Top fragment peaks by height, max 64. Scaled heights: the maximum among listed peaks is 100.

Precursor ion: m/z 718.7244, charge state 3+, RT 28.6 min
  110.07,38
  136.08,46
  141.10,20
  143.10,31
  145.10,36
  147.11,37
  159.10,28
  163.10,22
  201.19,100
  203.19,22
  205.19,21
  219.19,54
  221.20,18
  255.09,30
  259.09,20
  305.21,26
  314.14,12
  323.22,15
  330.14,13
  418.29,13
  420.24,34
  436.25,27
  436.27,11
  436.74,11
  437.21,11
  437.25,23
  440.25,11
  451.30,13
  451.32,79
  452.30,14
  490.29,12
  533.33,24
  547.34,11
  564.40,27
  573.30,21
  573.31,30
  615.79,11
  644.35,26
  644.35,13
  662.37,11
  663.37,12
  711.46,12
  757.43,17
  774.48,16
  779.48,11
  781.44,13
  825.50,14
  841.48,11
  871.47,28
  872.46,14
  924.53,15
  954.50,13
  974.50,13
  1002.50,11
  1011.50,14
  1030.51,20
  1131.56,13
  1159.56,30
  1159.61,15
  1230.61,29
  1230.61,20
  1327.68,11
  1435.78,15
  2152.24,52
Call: [iTRAQ8plex]-MHALDTGEAVNFLK[iTRAQ8plex] (99%)
Chemical formula: C82[13C]14H156N24[15N]2O27S
Monoisotopic mass: 2153.1764 Da
Mass error: -11.6 ppm
Matched intensity: 24%
Neutral mass: 2153.151 Da
Order not shown by the fragments: T6-G7, N11-F12
Interpreted peaks: imm. H = 110.07 | b1 = 436.25 | b5²⁺ = 436.74 | y1 = 451.32 | y2 = 564.40 | b2 = 573.31 | b3 = 644.35 | b4 = 757.43 | y4 = 825.50 | b5 = 872.46 | b7 = 1030.51 | b8 = 1159.56 | b9 = 1230.61

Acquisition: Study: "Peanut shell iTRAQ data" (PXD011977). Sample source (organism): Arachis hypogaea. Recorded for this sample: run type: fraction series; material: shell; extract: high-pH reversed-phase peptide fraction; itraq channels: mixed treatment conditions. Enzyme used for proteolysis: trypsin. Which instrument? TripleTOF 5600.